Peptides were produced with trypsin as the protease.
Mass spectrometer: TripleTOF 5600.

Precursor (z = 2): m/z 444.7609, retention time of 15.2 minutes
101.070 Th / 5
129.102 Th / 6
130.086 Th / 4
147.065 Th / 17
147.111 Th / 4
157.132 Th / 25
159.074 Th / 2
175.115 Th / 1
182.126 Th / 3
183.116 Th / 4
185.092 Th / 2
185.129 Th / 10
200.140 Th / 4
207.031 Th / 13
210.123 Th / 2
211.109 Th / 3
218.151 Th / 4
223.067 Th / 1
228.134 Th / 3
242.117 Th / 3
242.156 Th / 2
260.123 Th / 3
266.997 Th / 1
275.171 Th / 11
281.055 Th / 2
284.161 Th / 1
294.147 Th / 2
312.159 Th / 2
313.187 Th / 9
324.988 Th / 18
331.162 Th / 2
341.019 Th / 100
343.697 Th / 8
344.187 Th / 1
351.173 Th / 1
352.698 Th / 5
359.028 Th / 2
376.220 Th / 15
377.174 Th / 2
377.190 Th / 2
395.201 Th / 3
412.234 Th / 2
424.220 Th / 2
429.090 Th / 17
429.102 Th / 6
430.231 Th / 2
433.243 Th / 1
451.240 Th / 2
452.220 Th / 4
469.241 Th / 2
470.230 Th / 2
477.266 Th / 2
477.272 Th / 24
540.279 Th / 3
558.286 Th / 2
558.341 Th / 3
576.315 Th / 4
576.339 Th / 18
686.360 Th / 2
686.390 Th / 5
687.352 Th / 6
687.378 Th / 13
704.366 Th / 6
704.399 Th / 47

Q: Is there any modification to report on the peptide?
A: No, none.

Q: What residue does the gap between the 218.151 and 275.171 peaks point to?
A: Difference 57.020, in line with glycine (G) (residue mass 57.021).

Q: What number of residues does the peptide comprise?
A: Number of residues: 9.

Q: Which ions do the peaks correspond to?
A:
| m/z | ion |
|---|---|
| 704.399 | y7+ |
| 157.132 | a2+ |
| 576.339 | y6+ |
| 376.220 | y4+ |
| 687.378 | y7-NH3+ |
| 275.171 | y3+ |
| 185.129 | b2+ |
| 313.187 | b3+ |
| 343.697 | y7-H2O++ |
| 129.102 | y1-H2O+ |
| 352.698 | y7++ |
| 101.070 | imm(Q) |
| 686.390 | y7-H2O+ |
| 130.086 | y1-NH3+ |
| 218.151 | y2+ |
| 147.111 | y1+ |
| 200.140 | y2-H2O+ |
| 260.123 | int TTG |
| 331.162 | int TTGA |
| 430.231 | int QVTT |
| 477.266 | y5+ |
| 344.187 | y7-NH3++ |

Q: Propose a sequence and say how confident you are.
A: AIQVTTGAK (confidence 99%)

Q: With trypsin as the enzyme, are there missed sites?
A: None present.

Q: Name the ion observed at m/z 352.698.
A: m/z 352.698, ion y7++, the last 7 residues (QVTTGAK), charge 2+.

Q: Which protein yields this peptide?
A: Large ribosomal subunit protein uL3 (rplC, P60440, Escherichia coli), residues 47 to 55.